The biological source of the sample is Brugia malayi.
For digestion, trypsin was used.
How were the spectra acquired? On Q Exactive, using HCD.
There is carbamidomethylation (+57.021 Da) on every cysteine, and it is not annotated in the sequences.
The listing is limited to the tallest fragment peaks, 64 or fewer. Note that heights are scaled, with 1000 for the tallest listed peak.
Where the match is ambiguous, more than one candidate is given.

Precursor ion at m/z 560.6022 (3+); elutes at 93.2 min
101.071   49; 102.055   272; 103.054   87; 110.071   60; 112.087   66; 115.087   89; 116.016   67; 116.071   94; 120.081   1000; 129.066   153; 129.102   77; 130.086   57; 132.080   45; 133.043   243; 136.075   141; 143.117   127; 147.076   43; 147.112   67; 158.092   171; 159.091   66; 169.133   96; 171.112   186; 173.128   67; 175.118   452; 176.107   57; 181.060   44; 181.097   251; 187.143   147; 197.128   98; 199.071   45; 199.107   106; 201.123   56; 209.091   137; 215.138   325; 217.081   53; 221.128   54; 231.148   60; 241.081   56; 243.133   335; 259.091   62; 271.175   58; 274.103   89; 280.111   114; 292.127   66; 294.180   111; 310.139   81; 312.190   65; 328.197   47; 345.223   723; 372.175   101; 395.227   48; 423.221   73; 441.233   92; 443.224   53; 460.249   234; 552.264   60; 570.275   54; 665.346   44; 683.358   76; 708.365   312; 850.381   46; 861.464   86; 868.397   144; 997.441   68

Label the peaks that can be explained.
y1 +R (175.118), y3 +GL (345.223), y4 +D (460.249), y6 +FT (708.365), y7 +C (868.397), y8 +E (997.441), b2 +LE (243.133), b3 +E (372.175), b5 +PT (570.275), b6 +L (683.358), y1-NH3 (158.092), y2-NH3 (271.175), y3-NH3 (328.197), y4-NH3 (443.224), y7-H2O (850.381), b5-H2O (552.264), b6-H2O (665.346), a2 (215.138), GL-CO internal (143.117), GL internal (171.112), PT-H2O internal (181.097), TD-H2O internal (199.071), PT internal (199.107), TD internal (217.081), EE-H2O internal (241.081), EE internal (259.091), TDG internal (274.103), PTL-H2O internal (294.180), PTL internal (312.190), EPTL internal (441.233), E immonium (102.055), R-NH3 immonium (112.087), F immonium (120.081), C(cam) immonium (133.043)

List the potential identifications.
* LEEPTLECFTDGLR - high

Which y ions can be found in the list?
y1, y3, y4, y6, y7 and y8.